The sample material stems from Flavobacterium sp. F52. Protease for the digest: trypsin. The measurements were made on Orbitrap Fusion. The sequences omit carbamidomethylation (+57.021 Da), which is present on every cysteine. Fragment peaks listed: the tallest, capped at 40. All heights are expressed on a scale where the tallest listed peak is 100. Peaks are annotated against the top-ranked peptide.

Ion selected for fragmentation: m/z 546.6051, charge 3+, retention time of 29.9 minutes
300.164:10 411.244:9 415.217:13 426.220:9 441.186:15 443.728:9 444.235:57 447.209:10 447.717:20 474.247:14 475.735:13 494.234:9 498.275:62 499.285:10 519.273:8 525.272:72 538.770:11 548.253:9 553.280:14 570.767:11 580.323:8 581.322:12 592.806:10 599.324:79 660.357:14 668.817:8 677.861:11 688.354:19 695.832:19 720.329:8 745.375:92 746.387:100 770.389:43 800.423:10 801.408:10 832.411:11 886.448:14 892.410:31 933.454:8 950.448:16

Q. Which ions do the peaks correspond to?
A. y3 +HVR at 411.244, y4 +S at 498.275, y5 +T at 599.324, y5++ at 300.164, y6 +F at 746.387, y8 +GM[+15.9949] at 950.448, b3 +RWT at 444.235, b5 +PF at 688.354, b6 +G at 745.375, b7 +M[+15.9949] at 892.410, b9++ +FT at 570.767, y8-CH4SO at 886.448, b3-H2O at 426.220, a5 at 660.357, p-CH4SO+++ at 525.272

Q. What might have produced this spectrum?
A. RWTPFGM[+15.9949]FTSHVR - confident, 99%